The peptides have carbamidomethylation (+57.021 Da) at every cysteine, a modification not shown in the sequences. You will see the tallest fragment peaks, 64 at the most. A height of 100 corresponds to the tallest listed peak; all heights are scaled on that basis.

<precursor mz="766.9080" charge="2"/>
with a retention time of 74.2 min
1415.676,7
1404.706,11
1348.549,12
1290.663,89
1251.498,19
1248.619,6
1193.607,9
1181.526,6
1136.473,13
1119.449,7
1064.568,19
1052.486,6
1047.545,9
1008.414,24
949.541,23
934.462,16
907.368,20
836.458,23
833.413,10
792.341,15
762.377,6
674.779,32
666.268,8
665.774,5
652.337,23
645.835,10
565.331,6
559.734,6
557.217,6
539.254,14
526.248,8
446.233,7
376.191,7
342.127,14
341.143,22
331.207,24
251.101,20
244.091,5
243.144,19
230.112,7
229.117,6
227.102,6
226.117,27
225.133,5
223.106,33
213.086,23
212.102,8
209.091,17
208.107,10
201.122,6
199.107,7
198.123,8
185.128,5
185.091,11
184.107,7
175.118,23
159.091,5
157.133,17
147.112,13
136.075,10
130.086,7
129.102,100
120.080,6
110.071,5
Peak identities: 175.118 is y1, 376.191 is y3, 539.254 is y4, 652.337 is y5, 836.458 is y7, 949.541 is y8, 1064.568 is y9, 1193.607 is y10, 1290.663 is y11, 645.835 is y11++, 1404.706 is y12, 243.144 is b2, 1047.545 is y9-NH3, 225.133 is b2-H2O, 226.117 is b2-NH3, 341.143 is internal NPE, 342.127 is internal PED, 526.248 is internal PEDLA, 136.075 is Y immonium
Call: KNPEDLAILYSNR
Reliability: near certain
Modifications: none
Molecular formula: C67H109N19O22
Calculated monoisotopic mass: 1531.7995 Da
Measured neutral mass: 1531.801 Da
Stretches of unproven order: A7-I8, S11-N12

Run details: The sample comes from Sparus aurata. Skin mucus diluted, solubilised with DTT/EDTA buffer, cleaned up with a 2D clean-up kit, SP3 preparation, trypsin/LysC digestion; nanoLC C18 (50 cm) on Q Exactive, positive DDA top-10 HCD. The sample: material: skin mucus; treatment: hypoxia. Proteins were subjected to digestion with trypsin. Measurements were performed with Q Exactive as the instrument.